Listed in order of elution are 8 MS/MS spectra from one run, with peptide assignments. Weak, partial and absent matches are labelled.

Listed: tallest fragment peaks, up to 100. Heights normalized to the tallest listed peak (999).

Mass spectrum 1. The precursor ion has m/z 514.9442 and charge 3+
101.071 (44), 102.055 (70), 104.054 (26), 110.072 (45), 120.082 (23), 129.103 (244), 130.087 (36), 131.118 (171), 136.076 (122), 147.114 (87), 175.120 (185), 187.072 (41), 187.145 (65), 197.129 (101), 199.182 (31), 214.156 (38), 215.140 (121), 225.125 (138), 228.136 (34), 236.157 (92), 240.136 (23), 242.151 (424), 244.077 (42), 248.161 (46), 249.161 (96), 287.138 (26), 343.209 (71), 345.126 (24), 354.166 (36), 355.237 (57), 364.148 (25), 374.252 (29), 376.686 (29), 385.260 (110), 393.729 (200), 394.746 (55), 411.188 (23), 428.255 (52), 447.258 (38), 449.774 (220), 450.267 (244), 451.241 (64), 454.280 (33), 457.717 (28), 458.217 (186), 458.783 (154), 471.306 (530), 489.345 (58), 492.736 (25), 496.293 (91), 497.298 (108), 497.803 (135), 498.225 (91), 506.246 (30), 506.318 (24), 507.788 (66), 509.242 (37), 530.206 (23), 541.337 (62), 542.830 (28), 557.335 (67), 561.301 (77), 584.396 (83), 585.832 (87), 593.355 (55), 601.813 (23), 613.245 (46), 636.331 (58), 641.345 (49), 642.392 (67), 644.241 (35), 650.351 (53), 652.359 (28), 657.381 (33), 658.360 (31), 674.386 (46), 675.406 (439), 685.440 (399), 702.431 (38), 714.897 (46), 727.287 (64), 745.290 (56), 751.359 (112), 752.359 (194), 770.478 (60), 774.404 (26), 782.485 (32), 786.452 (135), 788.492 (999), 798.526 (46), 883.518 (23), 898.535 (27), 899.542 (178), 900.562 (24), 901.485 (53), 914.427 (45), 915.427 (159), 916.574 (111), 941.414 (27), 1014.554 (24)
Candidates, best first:
  ELEGVIDPEEKRK isolated at M+1 - fair, 70%
Precursor neutral mass: 1541.811 Da (M+1 peak)
Fragment annotation:
  102.055 a_1
  129.103 y_1-H2O
  130.087 y_1-NH3
  147.114 y_1
  215.140 a_2
  225.125 b_2-H2O
  354.166 b_3-H2O
  393.729 y_6²⁺
  411.188 b_4-H2O
  451.241 y_7²⁺
  507.788 y_8²⁺
  585.832 y_10²⁺
  641.345 b_6
  650.351 y_11²⁺
  786.452 y_6
  901.485 y_7
  1014.554 y_8

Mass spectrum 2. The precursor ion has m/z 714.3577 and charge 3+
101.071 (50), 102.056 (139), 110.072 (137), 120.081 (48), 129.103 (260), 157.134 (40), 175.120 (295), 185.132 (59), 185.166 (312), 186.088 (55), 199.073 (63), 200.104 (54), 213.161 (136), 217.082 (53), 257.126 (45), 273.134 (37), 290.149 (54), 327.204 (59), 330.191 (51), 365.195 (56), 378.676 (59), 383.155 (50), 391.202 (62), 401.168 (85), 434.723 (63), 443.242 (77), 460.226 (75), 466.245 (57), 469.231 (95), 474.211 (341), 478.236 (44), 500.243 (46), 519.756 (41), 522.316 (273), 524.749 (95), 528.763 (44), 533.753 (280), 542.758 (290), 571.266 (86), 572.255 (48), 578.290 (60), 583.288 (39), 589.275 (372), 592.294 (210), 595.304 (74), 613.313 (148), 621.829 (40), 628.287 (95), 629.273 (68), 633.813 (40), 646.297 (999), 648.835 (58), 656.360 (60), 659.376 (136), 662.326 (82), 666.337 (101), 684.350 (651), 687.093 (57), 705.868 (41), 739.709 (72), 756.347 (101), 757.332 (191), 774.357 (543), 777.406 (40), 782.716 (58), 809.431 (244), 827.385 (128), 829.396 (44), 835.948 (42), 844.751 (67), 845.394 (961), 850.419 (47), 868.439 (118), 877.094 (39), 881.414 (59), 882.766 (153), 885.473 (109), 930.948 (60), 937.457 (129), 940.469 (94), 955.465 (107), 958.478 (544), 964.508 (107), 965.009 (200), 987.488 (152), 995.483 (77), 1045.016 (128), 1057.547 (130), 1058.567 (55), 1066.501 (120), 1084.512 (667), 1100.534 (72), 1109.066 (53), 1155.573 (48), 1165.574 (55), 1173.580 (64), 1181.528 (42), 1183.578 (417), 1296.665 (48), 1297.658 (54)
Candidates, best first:
  GGLHTFAPSSEVIAQGPW[Oxidation]DR - fair, 65%
  GGLHTFAPSSEVIAQGP[Oxidation]WDR - speculative, 10%
The site of the modification is ambiguous.
Precursor neutral mass: 2140.051 Da
Fragment annotation (best match):
  101.071 imm(Q)
  102.056 imm(E)
  110.072 imm(H)
  120.081 imm(F)
  175.120 y_1
  185.166 int VI-CO
  186.088 int QG
  199.073 int SE-H2O
  200.104 int AQ
  213.161 int VI
  217.082 int SE
  257.126 int AQG
  290.149 y_2
  365.195 b_4
  378.676 y_6-H2O²⁺
  391.202 b_8²⁺
  401.168 int PSSE
  434.723 b_9²⁺
  466.245 b_5
  469.231 b_10-H2O²⁺
  474.211 y_3-H2O
  478.236 b_10²⁺
  533.753 b_11-H2O²⁺
  542.758 b_11²⁺
  571.266 y_4-H2O
  583.288 b_12-H2O²⁺
  589.275 y_4
  592.294 b_12²⁺
  595.304 b_6-H2O
  613.313 b_6
  628.287 y_5-H2O
  629.273 y_5-NH3
  646.297 y_5
  648.835 b_13²⁺
  666.337 b_7-H2O
  684.350 b_7
  756.347 y_6-H2O
  757.332 y_6-NH3
  774.357 y_6
  827.385 y_7-H2O
  845.394 y_7
  850.419 b_9-H2O
  868.439 b_9
  937.457 b_10-H2O
  940.469 y_8-H2O
  955.465 b_10
  958.478 y_8
  1057.547 y_9
  1066.501 b_11-H2O
  1084.512 b_11
  1165.574 b_12-H2O
  1183.578 b_12
  1296.665 b_13
  1297.658 b_13+i

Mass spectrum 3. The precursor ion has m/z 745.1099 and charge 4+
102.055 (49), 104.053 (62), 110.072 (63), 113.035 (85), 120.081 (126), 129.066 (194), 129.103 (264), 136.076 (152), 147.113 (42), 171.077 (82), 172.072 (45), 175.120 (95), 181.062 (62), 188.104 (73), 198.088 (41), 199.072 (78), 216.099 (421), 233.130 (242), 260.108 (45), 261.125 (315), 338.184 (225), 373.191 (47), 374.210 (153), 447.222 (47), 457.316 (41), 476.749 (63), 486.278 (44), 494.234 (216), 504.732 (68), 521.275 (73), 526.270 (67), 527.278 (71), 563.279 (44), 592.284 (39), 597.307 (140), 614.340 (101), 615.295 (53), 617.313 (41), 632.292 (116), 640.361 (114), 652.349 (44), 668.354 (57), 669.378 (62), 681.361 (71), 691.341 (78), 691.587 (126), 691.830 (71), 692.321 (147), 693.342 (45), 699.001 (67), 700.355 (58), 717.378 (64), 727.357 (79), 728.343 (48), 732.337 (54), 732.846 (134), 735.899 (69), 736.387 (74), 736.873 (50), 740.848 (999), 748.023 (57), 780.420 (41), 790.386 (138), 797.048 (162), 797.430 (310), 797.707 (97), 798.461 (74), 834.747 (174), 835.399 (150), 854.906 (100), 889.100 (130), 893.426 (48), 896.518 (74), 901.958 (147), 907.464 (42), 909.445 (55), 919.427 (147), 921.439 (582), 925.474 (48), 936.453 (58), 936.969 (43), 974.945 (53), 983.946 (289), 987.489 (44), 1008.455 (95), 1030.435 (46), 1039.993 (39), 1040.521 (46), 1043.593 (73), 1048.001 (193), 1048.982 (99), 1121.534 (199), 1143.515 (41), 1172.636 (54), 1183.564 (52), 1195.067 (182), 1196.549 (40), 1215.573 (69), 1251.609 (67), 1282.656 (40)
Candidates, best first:
  TNPYIFFKEEEVPGGW[Oxidation]DRDITEYR - tentative, 60%
  TNPYIFFKEEEVP[Oxidation]GGWDRDITEYR - speculative, 10%
The site of the modification is ambiguous.
Precursor neutral mass: 2976.410 Da
Fragment annotation (best match):
  102.055 imm(E)
  120.081 imm(F)
  136.076 imm(Y)
  175.120 y_1
  188.104 a_2
  198.088 b_2-H2O
  199.072 b_2-NH3
  216.099 b_2
  233.130 int PY-CO
  261.125 int PY
  338.184 y_2
  374.210 int PYI
  476.749 y_7²⁺
  494.234 y_12³⁺
  681.361 y_5
  691.341 y_22⁴⁺
  691.587 y_22⁴⁺+i
  692.321 y_11²⁺
  699.001 y_17³⁺
  732.337 y_12-NH3²⁺
  740.848 y_12²⁺
  748.023 y_18³⁺
  790.386 y_13²⁺
  797.048 y_19³⁺
  834.747 y_20³⁺
  889.100 y_21³⁺
  919.427 y_15²⁺
  921.439 y_22³⁺
  974.945 y_16-H2O²⁺
  983.946 y_16²⁺
  1048.001 y_17²⁺
  1121.534 y_18²⁺
  1195.067 y_19²⁺
  1251.609 y_20²⁺

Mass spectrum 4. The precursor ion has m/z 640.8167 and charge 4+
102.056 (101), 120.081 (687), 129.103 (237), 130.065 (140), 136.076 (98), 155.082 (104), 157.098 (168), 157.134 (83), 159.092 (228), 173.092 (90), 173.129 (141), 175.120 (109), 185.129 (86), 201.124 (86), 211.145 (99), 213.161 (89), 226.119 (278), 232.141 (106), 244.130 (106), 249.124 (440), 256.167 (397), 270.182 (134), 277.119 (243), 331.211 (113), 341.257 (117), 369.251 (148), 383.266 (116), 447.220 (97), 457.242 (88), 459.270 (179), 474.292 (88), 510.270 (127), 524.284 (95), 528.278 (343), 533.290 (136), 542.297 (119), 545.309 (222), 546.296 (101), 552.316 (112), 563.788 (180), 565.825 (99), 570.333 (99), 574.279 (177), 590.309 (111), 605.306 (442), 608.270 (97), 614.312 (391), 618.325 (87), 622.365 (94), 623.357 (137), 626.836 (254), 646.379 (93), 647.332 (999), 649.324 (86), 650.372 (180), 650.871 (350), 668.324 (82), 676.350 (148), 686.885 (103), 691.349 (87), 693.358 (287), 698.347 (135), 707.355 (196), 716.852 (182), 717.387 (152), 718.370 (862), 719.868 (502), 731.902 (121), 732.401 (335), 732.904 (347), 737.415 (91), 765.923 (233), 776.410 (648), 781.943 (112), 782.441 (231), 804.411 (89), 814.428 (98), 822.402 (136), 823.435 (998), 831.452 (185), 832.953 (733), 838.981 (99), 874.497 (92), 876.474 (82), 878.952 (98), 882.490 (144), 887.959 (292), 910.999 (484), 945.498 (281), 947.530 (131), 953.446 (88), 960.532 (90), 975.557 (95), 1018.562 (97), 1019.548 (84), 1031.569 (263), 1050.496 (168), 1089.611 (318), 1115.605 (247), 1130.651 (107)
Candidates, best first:
  ERTVVFAHDATWPPMEFVDANK - firm, 99%
Formula: C116H170N30O34S | Mass error: +6.3 ppm | Backbone bonds with an ion: 11 of 21 | Protein match: Amino acid ABC transporter, periplasmic amino acid-binding protein (DVU_1238, Q72CP5) | Precursor neutral mass: 2559.238 Da
Fragment annotation:
  102.056 a_1
  120.081 imm(F)
  129.103 y_1-H2O
  159.092 imm(W)
  244.130 y_2-NH3
  447.220 y_4
  528.278 b_9²⁺
  546.296 y_5
  563.788 b_10²⁺
  574.279 y_10²⁺
  605.306 b_11-H2O²⁺
  614.312 b_11²⁺
  693.358 y_6
  698.347 b_12-H2O²⁺
  707.355 b_12²⁺
  732.401 b_6
  804.411 b_14²⁺
  822.402 y_7
  953.446 y_8
  1050.496 y_9

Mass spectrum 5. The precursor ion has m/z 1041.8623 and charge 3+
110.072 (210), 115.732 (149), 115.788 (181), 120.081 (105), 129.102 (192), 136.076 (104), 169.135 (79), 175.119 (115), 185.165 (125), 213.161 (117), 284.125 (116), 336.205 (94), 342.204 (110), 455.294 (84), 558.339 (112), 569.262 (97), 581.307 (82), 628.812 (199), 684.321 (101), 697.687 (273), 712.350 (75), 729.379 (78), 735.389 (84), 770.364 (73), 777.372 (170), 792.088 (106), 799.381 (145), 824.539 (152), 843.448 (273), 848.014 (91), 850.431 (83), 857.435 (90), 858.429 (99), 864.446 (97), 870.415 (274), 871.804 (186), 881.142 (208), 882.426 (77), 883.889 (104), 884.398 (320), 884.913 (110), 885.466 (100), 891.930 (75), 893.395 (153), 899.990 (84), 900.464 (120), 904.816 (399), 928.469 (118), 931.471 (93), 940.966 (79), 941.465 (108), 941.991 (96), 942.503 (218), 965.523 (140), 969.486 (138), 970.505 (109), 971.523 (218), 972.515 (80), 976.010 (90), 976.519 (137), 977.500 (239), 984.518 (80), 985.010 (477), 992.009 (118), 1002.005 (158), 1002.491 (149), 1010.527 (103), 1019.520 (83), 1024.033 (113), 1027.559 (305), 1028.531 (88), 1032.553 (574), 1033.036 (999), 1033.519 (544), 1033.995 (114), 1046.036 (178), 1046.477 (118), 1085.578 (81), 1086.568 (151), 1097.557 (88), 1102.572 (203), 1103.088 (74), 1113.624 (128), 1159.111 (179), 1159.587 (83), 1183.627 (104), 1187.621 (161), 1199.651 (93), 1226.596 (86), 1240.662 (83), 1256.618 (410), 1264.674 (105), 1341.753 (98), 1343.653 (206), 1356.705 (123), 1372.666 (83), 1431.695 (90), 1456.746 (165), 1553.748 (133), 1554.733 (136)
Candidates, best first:
  LVELLKQPQYEPMPTEEQVASMYAATR isolated at M+1 - good, 90%
Formula: C138H220N34O44S2 | Backbone bonds with an ion: 14 of 26 | Protein match: ATP synthase subunit alpha (atpA, Q72E02) | Precursor neutral mass: 3122.565 Da (M+1 peak)
Fragment annotation:
  136.076 imm(Y)
  175.119 y_1
  185.165 a_2
  213.161 b_2
  342.204 b_3
  455.294 b_4
  581.307 y_5
  712.350 y_6
  777.372 y_14²⁺
  799.381 y_7
  824.539 b_7
  870.415 y_8
  882.426 y_16-H2O²⁺
  969.486 y_9
  1097.557 y_10
  1226.596 y_11
  1341.753 b_11
  1553.748 y_14

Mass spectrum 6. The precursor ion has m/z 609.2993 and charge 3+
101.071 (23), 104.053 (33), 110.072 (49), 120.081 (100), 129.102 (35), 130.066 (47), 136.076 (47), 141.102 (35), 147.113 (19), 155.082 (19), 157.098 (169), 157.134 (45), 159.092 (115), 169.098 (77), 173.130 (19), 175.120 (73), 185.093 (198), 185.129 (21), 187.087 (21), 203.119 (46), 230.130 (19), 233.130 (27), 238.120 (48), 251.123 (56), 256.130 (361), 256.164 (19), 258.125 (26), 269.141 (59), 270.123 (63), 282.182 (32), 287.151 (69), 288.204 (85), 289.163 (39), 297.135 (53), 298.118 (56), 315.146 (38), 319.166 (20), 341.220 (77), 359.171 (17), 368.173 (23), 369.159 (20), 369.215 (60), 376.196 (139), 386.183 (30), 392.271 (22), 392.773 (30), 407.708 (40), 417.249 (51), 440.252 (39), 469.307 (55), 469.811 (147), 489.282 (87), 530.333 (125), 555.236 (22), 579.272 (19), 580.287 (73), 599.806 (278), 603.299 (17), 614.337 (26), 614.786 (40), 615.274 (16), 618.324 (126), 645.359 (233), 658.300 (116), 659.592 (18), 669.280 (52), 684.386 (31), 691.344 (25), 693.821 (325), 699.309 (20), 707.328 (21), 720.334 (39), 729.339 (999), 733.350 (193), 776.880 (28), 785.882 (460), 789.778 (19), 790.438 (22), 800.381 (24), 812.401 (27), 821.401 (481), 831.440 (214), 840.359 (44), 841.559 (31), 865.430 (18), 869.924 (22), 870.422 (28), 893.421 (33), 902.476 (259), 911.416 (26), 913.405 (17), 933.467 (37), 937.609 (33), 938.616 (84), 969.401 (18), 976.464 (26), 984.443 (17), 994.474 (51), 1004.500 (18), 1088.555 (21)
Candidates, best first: unidentified
Precursor neutral mass: 1824.876 Da

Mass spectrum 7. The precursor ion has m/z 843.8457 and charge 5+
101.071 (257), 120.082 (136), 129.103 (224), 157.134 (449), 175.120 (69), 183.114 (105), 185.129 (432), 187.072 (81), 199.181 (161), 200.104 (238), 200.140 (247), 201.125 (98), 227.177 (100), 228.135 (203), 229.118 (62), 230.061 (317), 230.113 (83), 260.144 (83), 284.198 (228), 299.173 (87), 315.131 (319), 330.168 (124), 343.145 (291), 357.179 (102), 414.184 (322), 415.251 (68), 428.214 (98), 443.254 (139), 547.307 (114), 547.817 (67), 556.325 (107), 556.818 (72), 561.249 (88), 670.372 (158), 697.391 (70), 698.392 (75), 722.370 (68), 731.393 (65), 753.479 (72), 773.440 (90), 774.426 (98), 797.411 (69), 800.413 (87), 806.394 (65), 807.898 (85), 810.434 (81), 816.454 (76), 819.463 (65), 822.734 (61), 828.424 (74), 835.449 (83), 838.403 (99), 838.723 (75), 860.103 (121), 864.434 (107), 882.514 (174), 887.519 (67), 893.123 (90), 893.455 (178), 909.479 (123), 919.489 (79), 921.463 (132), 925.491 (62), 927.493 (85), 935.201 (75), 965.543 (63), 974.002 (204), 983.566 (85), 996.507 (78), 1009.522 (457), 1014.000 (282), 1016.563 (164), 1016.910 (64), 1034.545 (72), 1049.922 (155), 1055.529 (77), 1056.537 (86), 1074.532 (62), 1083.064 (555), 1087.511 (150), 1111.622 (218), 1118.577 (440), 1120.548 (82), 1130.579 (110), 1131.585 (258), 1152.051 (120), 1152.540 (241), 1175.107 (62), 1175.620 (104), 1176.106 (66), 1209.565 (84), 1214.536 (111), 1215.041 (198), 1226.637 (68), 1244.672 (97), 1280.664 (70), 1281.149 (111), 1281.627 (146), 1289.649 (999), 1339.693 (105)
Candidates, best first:
  ALVMKPIETQLDAQVP[Oxidation]NLAFAEENIAIKDDLMGRDSLK isolated at M+2 - good, 90%
Formula: C184H306N48O60S2 | Backbone bonds with an ion: 17 of 37 | Protein match: Pyruvate:ferredoxin oxidoreductase (poR, Q726T1) | Precursor neutral mass: 4214.192 Da (M+2 peak)
Fragment annotation:
  101.071 imm(Q)
  120.082 imm(F)
  129.103 y_1-H2O
  157.134 a_2
  185.129 b_2
  284.198 b_3
  299.173 int AQV
  315.131 int DAQ
  357.179 int QLD
  428.214 int QLDA
  547.307 b_10-H2O²⁺
  670.372 b_12²⁺
  722.370 y_19³⁺
  731.393 y_13²⁺
  753.479 b_7
  810.434 b_15-H2O²⁺
  819.463 b_15²⁺
  882.514 b_8
  909.479 y_16²⁺
  965.543 b_9-H2O
  974.002 y_17²⁺
  983.566 b_9
  1009.522 y_18²⁺
  1016.563 b_19-NH3²⁺
  1034.545 y_9
  1074.532 y_19-NH3²⁺
  1083.064 y_19²⁺
  1111.622 b_10
  1118.577 y_20²⁺
  1175.107 y_21²⁺
  1289.649 b_35³⁺

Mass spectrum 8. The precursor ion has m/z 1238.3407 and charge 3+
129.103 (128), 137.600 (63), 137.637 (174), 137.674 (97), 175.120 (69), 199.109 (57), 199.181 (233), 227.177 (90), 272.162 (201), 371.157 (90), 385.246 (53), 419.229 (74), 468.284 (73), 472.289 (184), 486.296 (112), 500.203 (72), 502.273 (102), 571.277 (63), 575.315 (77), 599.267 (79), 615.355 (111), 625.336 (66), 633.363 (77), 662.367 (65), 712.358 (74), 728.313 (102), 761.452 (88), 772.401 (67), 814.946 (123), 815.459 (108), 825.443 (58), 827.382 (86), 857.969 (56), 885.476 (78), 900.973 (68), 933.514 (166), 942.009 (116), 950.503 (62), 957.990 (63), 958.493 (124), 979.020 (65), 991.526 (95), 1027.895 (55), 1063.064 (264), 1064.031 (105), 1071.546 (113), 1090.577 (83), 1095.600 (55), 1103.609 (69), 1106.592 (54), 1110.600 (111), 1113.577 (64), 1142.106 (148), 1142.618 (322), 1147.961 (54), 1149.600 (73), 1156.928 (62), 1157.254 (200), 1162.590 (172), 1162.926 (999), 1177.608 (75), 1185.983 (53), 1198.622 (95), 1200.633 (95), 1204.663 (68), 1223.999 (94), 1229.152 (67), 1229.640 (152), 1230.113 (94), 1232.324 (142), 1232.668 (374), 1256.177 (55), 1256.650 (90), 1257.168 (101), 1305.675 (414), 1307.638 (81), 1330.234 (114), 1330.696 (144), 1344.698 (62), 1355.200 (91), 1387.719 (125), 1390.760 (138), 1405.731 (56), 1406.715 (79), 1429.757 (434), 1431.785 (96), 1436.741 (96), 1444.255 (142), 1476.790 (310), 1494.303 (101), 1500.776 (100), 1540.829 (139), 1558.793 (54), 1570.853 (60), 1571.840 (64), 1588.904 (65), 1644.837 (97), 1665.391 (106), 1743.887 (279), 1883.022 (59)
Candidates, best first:
  TGIITFKGN[Deamidated]GLTLLGTPAGVGDKAPSFNVLANDLSPR - firm, 98%
Formula: C166H270N44O52 | Mass error: +4.5 ppm | Backbone bonds with an ion: 23 of 36 | Protein match: Thiol peroxidase (tpX, Q72CQ5) | Precursor neutral mass: 3712.000 Da
Fragment annotation:
  175.120 y_1
  199.109 int TP
  199.181 int II-CO
  227.177 int II
  272.162 b_3
  385.246 b_4
  468.284 b_5-H2O
  472.289 y_4
  486.296 b_5
  615.355 b_6-H2O
  633.363 b_6
  761.452 b_7
  772.401 y_7
  814.946 y_15²⁺
  885.476 y_8
  900.973 y_17²⁺
  933.514 b_9
  950.503 y_18²⁺
  979.020 y_19²⁺
  1063.064 y_21²⁺
  1103.609 b_11
  1113.577 y_22²⁺
  1142.106 y_23²⁺
  1142.618 b_24²⁺
  1147.961 y_34³⁺
  1198.622 y_24²⁺
  1204.663 b_12
  1232.324 p-H2O³⁺
  1232.668 p-NH3³⁺
  1305.675 y_26²⁺
  1390.760 y_28²⁺
  1429.757 y_13
  1476.790 y_30²⁺
  1500.776 y_14
  1540.829 y_31²⁺
  1571.840 b_16-NH3
  1588.904 b_16
  1743.887 y_16

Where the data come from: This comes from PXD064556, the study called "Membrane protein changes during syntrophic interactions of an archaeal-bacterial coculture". Organisms in this study: Nitratidesulfovibrio vulgaris str. Hildenborough and Methanococcus maripaludis S2. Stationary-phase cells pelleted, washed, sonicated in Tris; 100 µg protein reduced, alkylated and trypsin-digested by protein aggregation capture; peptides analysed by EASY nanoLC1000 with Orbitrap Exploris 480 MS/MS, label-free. Recorded for this sample: material: whole cells; medium: CCMA medium, anaerobic, 37 °C; time: stationary phase. Proteins were proteolysed with trypsin. Fragment spectra were generated by HCD and measured on Orbitrap Exploris 480.